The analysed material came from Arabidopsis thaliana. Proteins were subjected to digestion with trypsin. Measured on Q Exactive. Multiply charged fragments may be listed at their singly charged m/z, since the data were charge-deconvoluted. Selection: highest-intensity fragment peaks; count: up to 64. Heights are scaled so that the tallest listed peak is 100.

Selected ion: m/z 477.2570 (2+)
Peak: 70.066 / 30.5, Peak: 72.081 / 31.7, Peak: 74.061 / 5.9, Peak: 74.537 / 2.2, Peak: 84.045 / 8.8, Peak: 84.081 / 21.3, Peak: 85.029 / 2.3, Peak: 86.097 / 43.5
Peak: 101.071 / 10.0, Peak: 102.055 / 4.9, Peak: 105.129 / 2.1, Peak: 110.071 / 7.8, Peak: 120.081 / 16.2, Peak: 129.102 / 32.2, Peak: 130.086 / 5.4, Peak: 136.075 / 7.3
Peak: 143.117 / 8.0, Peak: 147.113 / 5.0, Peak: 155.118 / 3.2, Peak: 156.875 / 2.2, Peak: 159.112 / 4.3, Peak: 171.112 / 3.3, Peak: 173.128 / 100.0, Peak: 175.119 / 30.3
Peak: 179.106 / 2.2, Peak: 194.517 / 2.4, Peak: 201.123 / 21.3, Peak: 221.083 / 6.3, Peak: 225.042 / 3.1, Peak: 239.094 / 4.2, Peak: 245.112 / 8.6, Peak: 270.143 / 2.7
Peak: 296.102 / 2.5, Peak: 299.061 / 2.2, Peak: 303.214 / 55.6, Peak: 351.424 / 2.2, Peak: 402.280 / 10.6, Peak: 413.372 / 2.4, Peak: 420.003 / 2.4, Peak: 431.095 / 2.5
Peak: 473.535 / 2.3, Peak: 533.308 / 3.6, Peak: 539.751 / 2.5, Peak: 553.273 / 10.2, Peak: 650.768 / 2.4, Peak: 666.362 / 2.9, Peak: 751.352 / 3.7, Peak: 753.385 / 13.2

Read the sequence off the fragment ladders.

The 2+ precursor at m/z 477.2570 corresponds to a neutral mass of 952.499 Da.

The y series is read from the C-terminus and starts from water plus a proton (19.018):
y1 175.119: +156.101 = R
y2 303.214: +128.095 = K
y3 402.280: +99.066 = V
y4 553.273: +150.993 = C(+47.98)
y5 666.362: +113.089 = L/I
y6 753.385: +87.023 = S
Remaining mass between the last y ion and MH+: 200.12 = a gap (could be L/I + S, or T + V, in either order)

Combined: <gap 200.12>SLC[Trioxidation]VKR. These steps give only the mass of each gap. Any L could be I.

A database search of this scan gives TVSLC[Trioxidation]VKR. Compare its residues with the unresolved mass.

The gap of 200.12 is TV, calculated 200.116.
Peptide mass: 952.501 Da (calculated).

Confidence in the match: 90%
Annotation:
72.081	imm V
74.061	a1+
84.081	imm K-NH3
86.097	imm L/I
173.128	a2+
175.119	y1+
201.123	b2+
270.143	b3-H2O+
303.214	y2+
402.280	y3+
553.273	y4+
666.362	y5+
753.385	y6+